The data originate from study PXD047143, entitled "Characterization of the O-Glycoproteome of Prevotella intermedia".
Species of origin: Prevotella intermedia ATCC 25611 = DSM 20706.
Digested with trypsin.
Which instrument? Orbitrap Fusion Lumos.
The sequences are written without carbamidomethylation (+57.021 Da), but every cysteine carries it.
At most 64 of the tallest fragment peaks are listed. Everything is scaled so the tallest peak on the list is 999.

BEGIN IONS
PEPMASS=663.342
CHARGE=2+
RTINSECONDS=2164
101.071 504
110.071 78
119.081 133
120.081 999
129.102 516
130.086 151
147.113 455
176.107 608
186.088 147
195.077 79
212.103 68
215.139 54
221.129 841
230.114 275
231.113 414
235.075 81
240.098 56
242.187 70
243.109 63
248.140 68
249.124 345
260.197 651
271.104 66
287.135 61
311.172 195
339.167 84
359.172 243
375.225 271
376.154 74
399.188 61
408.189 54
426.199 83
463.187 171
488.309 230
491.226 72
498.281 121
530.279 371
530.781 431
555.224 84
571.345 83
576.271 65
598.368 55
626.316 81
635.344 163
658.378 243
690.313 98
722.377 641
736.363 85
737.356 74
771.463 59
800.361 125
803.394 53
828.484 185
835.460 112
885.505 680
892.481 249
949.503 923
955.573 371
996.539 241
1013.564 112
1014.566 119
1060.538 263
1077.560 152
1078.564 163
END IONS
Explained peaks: 101.071 = imm(Q), 120.081 = imm(F), 129.102 = y1-H2O, 130.086 = y1-NH3, 147.113 = y1, 186.088 = internal QG, 212.103 = internal TQ-H2O, 221.129 = a2, 230.114 = internal TQ, 231.113 = b2-H2O, 235.075 = internal SM[Oxidation], 242.187 = y2-H2O, 243.109 = internal QGG, 249.124 = b2, 260.197 = y2, 287.135 = internal TQG, 359.172 = b3-H2O, 375.225 = y3, 376.154 = internal M[Oxidation]LD, 463.187 = internal SM[Oxidation]LD, 488.309 = y4, 491.226 = b5, 530.279 = y10-H2O^2+, 530.781 = y10-H2O^2+ 13C, 571.345 = y5-CH4SO, 635.344 = y5, 658.378 = y6-CH4SO, 722.377 = y6, 771.463 = y7-CH4SO, 828.484 = y8-CH4SO, 835.460 = y7, 885.505 = y9-CH4SO, 892.481 = y8, 949.503 = y9, 1013.564 = y10-CH4SO, 1014.566 = y10-CH4SO 13C, 1060.538 = y10-NH3, 1077.560 = y10, 1078.564 = y10 13C
Hits: {"FTQGGLSM[Oxidation]LDIK": "99%"}
PTMs: oxidation on M8
Formula: C58H96N14O19S
Calculated monoisotopic mass: 1324.6697 Da
Matched intensity: 79%
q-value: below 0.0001
Residues whose order the peaks leave open: F1-T2